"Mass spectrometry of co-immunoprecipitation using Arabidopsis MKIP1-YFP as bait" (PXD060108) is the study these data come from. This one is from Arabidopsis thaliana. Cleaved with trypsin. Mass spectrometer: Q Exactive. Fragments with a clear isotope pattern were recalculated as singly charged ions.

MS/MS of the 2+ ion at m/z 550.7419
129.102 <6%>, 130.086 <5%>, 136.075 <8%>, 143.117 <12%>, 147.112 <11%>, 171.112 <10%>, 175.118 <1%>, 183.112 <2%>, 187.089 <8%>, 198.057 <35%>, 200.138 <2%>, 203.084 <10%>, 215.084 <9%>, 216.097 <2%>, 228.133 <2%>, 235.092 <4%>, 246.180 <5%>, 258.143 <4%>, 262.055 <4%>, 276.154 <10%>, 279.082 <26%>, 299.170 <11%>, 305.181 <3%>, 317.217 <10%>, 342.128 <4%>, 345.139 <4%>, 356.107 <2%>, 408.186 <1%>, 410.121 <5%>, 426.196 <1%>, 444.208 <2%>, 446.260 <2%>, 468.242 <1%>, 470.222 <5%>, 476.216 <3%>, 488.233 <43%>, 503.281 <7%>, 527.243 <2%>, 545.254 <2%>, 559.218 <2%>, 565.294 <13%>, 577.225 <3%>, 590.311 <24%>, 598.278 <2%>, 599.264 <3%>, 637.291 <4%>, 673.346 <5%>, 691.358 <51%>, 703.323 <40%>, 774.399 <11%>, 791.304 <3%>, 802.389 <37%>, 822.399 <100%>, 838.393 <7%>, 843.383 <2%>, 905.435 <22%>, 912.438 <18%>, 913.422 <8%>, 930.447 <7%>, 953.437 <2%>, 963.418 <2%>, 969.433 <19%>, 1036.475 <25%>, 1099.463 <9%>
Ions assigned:
147.112: y1 +K
246.180: y2 +V
317.217: y3 +A
446.260: y4 +E
503.281: y5 +G
590.311: y6 +S
691.358: y7 +T
822.399: y8 +M
969.433: y9 +M[Oxidation]
279.082: b2 +MM[Oxidation]
410.121: b3 +M
129.102: y1-18
130.086: y1-17
673.346: y7-18
905.435: y9-64
476.216: y9-18^2
215.084: b2-64
791.304: b8-64
345.139: internal SGEA
Top hit: MM[Oxidation]MTSGEAVK
Confidence: fair
Other possibilities: M[Oxidation]MMTSGEAVK (speculative)